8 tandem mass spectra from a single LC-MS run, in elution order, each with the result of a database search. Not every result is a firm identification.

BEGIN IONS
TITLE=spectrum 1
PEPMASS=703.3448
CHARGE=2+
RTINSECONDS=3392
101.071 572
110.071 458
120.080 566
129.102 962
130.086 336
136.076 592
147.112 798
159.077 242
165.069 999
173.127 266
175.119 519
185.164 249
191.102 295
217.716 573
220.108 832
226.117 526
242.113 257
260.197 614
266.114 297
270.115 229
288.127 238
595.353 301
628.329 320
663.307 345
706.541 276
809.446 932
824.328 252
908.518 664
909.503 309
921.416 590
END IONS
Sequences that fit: unknown

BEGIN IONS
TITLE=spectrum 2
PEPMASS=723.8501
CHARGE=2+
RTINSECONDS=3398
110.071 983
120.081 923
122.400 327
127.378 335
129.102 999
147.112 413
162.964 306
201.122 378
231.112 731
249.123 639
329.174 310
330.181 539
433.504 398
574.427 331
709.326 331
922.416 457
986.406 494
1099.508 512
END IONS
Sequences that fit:
- FTVIYNEQM[Oxidation]ASK, 90%
Precursor error: -0.3 ppm
Intensity explained: 63%
Protein's organism: Homo sapiens
Ions assigned:
* 120.08 = immonium F
* 129.10 = y1-H2O
* 147.11 = y1
* 201.12 = TV internal
* 231.11 = b2-H2O
* 249.12 = b2
* 330.18 = b3-H2O
* 709.33 = y6
* 986.41 = y8
* 1099.51 = y9

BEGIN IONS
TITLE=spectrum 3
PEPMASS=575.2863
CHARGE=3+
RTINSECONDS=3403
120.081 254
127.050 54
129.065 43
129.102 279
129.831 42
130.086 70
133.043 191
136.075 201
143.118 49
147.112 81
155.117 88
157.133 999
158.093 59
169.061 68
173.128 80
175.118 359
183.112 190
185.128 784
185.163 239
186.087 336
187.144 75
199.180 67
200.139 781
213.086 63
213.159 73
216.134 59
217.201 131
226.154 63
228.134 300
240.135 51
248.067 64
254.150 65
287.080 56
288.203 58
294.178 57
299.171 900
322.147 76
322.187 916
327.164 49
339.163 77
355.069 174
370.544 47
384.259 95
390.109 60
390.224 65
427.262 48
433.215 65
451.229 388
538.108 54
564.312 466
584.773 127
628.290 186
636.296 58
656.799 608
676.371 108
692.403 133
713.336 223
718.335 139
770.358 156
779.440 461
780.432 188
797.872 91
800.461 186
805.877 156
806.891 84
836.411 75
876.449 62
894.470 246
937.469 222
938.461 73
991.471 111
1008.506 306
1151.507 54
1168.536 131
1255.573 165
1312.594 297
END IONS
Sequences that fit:
- IANLGSC[Carbamidomethyl]NDSKLEFR, 99%
Precursor error: +0.7 ppm
Intensity explained: 71%
Protein's organism: Homo sapiens
Ions assigned:
* 120.08 = immonium F
* 133.04 = immonium C(cam)
* 157.13 = a2
* 158.09 = y1-NH3
* 175.12 = y1
* 185.13 = b2
* 186.09 = AN internal
* 200.14 = NL-CO internal
* 216.13 = SK internal
* 228.13 = NL internal
* 299.17 = b3
* 322.19 = y2
* 390.11 = C[Carbamidomethyl]ND internal
* 390.22 = y6^2
* 433.22 = y3-H2O
* 451.23 = y3
* 564.31 = y4
* 584.77 = y9^2
* 628.29 = y10^2
* 656.80 = y11^2
* 692.40 = y5
* 713.34 = y12^2
* 770.36 = y13^2
* 779.44 = y6
* 805.88 = y14^2
* 876.45 = y7-H2O
* 894.47 = y7
* 991.47 = y8-NH3
* 1008.51 = y8
* 1151.51 = y9-NH3
* 1168.54 = y9
* 1255.57 = y10
* 1312.59 = y11

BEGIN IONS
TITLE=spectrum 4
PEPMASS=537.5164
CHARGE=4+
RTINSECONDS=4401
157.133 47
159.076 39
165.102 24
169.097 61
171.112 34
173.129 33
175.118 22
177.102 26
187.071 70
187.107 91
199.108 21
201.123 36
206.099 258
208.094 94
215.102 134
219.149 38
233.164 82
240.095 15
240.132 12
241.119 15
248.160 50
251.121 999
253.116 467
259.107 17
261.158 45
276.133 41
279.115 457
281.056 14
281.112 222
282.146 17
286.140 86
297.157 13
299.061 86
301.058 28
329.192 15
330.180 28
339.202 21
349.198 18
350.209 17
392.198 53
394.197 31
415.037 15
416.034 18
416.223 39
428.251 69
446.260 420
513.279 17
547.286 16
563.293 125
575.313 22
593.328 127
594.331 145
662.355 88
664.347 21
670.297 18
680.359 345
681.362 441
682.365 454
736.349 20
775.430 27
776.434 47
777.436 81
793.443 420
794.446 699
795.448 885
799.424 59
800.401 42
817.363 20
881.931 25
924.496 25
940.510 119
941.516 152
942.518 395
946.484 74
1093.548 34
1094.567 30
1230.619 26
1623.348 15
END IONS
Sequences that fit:
- VDAVFQQEHFFHVFSGPR, 90%
Precursor error: -0.9 ppm
Intensity explained: 9%
Protein's organism: Homo sapiens
Ions assigned:
* 165.10 = y3^2
* 175.12 = y1
* 187.11 = a2
* 215.10 = b2
* 282.15 = y5^2
* 286.14 = b3
* 329.19 = y3
* 416.22 = y4
* 547.29 = y9^2
* 563.29 = y5
* 662.36 = y6
* 799.42 = y7
* 881.93 = y14^2
* 946.48 = y8
* 1093.55 = y9
* 1230.62 = y10
Probably mixed in: MFLSFPTTK, 2+, precursor 536.28. Ions: y2 248.16, b2 279.12, b3 392.20, y4 446.26, y5 593.33, y6 680.36, y7 793.44, y8 940.51

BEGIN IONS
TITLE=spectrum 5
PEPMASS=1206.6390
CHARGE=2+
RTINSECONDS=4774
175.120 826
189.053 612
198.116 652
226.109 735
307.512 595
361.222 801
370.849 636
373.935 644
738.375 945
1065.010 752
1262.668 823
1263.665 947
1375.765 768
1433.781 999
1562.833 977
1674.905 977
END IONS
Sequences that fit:
- TKLEEHLEGIVNIFHQYSVR, 90%
Precursor error: +1.5 ppm
Intensity explained: 48%
Protein's organism: Homo sapiens
Ions assigned:
* 175.12 = y1
* 361.22 = y3
* 738.38 = b6
* 1262.67 = y10
* 1263.67 = y10 iso1
* 1375.77 = y11
* 1674.91 = y14

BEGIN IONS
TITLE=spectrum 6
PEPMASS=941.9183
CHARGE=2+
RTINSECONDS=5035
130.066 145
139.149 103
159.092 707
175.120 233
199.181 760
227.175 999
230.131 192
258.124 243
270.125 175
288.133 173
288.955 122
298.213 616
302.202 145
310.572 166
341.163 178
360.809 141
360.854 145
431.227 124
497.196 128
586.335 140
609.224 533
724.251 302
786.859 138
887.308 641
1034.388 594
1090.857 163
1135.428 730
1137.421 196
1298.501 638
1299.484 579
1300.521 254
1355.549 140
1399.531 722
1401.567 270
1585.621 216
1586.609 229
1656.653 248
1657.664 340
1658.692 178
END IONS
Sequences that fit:
- ILAWTYTFYDNC[Carbamidomethyl]C[Carbamidomethyl]R, 99%
Precursor error: +2.2 ppm
Intensity explained: 71%
Protein's organism: Homo sapiens
Ions assigned:
* 159.09 = immonium W
* 175.12 = y1
* 199.18 = a2
* 227.18 = b2
* 230.13 = AW-CO internal
* 258.12 = AW internal
* 270.13 = WT-H2O internal
* 288.13 = WT internal
* 298.21 = b3
* 609.22 = y4
* 724.25 = y5
* 887.31 = y6
* 1034.39 = y7
* 1135.43 = y8
* 1298.50 = y9
* 1399.53 = y10
* 1585.62 = y11
* 1656.65 = y12
* 1657.66 = y12 iso1

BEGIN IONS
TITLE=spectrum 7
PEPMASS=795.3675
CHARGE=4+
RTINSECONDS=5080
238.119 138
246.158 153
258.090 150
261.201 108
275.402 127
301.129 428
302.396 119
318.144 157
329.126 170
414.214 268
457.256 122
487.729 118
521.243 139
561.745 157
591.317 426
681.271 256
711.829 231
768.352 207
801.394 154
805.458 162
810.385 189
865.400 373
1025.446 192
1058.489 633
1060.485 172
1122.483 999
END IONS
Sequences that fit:
- YHIQGSVGHDWAALTFC[Carbamidomethyl]LPC[Carbamidomethyl]ALC[Carbamidomethyl]QM[Oxidation]AR, 90%
Precursor error: +0.1 ppm
Intensity explained: 59%
Protein's organism: Homo sapiens
Ions assigned:
* 246.16 = y2
* 258.09 = PC[Carbamidomethyl] internal
* 301.13 = b2
* 329.13 = PC[Carbamidomethyl]A internal
* 414.21 = b3
* 561.75 = y9^2
* 711.83 = b13^2
* 810.39 = b15-NH3^2
* 865.40 = y7
* 1058.49 = y9-CH4SO
* 1122.48 = y9

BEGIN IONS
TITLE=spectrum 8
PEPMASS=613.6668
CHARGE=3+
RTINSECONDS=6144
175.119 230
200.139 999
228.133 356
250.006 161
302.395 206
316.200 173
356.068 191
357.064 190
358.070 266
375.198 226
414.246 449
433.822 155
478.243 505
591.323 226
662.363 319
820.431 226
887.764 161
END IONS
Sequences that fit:
- NIFFSPLSLSAALGM[Oxidation]VR, 90%
Precursor error: +1.4 ppm
Intensity explained: 70%
Protein's organism: Homo sapiens
Ions assigned:
* 175.12 = y1
* 200.14 = a2
* 228.13 = b2
* 375.20 = b3
* 414.25 = y4-CH4SO
* 478.24 = y4
* 591.32 = y5
* 662.36 = y6
* 820.43 = y8

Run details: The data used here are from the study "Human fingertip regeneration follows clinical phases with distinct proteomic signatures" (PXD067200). The specimen is from Homo sapiens. Sample details: material: wound fluid; clinical group: fingertip amputation wound; treatment: silicone finger cap. The protein sample was treated with trypsin for digestion. The instrument in this experiment was Q Exactive HF.